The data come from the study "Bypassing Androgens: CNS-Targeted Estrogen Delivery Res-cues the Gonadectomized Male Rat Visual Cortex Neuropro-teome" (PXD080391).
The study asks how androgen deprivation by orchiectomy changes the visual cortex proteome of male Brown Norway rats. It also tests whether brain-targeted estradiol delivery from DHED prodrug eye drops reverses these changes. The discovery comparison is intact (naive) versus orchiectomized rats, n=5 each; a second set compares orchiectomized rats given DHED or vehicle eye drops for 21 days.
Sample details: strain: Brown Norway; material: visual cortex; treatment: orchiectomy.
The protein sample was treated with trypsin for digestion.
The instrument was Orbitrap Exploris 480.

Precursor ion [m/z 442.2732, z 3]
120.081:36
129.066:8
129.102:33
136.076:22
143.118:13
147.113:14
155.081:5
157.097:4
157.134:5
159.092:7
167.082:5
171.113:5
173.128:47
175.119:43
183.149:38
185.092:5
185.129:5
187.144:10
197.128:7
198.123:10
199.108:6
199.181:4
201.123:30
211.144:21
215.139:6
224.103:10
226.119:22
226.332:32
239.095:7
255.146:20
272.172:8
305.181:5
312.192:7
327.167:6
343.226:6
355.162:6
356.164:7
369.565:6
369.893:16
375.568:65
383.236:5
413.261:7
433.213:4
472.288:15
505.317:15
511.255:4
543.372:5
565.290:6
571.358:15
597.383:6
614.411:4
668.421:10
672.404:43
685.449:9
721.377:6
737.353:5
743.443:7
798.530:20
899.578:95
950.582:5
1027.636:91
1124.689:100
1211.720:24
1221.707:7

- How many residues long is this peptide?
  12 residues long.

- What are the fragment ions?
  y10 at 1124.689 | y8 at 899.578 | y9 at 1027.636 | y10^3 at 375.568 | a2 at 173.128 | y1 at 175.119 | b2 at 201.123 | y11 at 1211.720 | internal PQ at 226.119 | y7 at 798.530 | y9-H2O^2 at 505.317 | y6-NH3 at 668.421 | internal TL-CO at 187.144 | internal PQ-CO at 198.123 | y6 at 685.449 | y3-NH3 at 413.261 | internal TL-H2O at 197.128 | y6^2 at 343.226 | internal TL at 215.139 | y5-NH3 at 597.383 | internal PQT at 327.167 | internal LA-CO at 157.134 | y4 at 543.372 | internal LA at 185.129 | internal SP-H2O at 167.082 | internal SP at 185.092 | y5 at 614.411 | internal SP-CO at 157.097

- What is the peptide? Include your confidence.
  1. LSPQTLAAIVRR	near certain